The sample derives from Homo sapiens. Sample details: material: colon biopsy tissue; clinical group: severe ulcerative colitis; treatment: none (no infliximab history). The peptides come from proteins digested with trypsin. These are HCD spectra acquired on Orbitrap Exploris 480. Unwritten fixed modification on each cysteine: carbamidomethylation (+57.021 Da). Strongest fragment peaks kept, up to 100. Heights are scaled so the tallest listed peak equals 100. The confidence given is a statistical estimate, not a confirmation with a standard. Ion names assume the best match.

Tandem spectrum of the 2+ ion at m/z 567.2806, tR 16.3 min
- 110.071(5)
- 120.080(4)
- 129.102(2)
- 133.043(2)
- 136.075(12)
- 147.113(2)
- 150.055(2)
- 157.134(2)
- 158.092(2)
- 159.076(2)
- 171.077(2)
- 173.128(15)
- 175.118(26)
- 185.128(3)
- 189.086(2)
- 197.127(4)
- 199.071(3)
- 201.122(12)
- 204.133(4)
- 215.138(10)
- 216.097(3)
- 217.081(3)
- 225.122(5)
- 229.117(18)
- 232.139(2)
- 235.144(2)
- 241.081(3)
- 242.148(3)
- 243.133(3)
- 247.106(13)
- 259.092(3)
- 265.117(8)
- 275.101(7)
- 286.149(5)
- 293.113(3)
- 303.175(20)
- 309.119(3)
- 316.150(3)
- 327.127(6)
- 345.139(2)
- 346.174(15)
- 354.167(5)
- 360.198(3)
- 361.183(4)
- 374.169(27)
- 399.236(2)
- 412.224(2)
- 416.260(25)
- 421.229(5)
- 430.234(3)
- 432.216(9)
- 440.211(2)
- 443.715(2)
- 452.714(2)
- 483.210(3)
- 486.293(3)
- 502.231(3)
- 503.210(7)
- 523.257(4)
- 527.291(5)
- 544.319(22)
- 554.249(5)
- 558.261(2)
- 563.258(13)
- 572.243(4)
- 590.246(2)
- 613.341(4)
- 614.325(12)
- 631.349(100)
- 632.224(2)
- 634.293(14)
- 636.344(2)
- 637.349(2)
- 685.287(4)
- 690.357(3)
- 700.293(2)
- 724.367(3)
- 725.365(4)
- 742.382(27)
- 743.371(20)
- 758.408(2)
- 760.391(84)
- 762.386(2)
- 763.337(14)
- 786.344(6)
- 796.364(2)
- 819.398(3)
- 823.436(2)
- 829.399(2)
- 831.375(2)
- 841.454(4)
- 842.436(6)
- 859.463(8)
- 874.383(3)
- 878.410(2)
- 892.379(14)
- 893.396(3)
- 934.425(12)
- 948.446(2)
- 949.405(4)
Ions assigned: {"175.12": "y1", "303.18": "y2", "416.26": "y3", "544.32": "y4", "631.35": "y5", "760.39": "y6", "859.46": "y7", "430.23": "y7 2+", "275.10": "b2", "374.17": "b3", "503.21": "b4", "590.25": "b5", "158.09": "y1-NH3", "286.15": "y2-NH3", "399.24": "y3-NH3", "527.29": "y4-NH3", "613.34": "y5-H2O", "614.33": "y5-NH3", "742.38": "y6-H2O", "743.37": "y6-NH3", "841.45": "y7-H2O", "842.44": "y7-NH3", "421.23": "y7-H2O 2+", "700.29": "b6-H2O", "247.11": "a2", "346.17": "a3", "189.09": "ES-CO internal", "199.07": "ES-H2O internal", "201.12": "VE-CO internal", "216.10": "SQ internal", "217.08": "ES internal", "229.12": "VE internal", "242.15": "QL internal", "316.15": "VES internal", "327.13": "ESQ-H2O internal", "345.14": "ESQ internal", "136.08": "Imm-Y"}
Proposed peptide: (-18.01)-EYVESQLQR
P(correct): 0.75
Close rivals: none
Precursor neutral mass: 1132.547 Da